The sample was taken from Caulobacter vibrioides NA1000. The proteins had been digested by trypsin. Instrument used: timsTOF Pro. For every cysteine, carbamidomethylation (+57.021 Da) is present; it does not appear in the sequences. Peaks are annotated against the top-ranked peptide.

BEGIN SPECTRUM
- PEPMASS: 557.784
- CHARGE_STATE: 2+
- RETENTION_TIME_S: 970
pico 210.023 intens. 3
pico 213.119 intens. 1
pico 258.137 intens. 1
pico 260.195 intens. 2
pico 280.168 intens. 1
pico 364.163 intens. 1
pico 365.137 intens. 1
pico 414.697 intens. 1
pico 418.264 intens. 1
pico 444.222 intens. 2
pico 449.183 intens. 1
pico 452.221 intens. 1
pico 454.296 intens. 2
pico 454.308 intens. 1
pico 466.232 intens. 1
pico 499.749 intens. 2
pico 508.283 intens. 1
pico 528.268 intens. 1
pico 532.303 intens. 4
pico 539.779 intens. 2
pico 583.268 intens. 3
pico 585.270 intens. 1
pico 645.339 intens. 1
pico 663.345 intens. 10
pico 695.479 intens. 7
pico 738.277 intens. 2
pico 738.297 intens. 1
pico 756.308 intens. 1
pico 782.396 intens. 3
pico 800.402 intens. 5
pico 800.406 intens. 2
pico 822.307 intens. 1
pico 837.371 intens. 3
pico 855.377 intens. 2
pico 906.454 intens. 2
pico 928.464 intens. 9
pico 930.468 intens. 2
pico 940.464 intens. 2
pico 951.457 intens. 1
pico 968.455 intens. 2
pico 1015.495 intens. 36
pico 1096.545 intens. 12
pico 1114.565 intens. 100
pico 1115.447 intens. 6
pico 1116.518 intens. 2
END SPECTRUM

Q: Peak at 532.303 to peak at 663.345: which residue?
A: Difference 131.042, in line with methionine (M) (residue mass 131.040).

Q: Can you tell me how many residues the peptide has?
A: It has 11 residues.

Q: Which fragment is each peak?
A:
- y(2), 260.195
- y(4), 418.264
- b(5), 452.221
- y(5), 532.303
- b(6), 583.268
- y(6)-18, 645.339
- y(6), 663.345
- y(7)-18, 782.396
- y(7), 800.406
- b(9)-18, 837.371
- b(9), 855.377
- y(9), 928.464
- a(10), 940.464
- b(10), 968.455
- y(10), 1015.495
- prec, 1114.565

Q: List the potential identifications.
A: {"VSGAHMNGTLK": 0.99}

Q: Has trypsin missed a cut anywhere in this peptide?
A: No.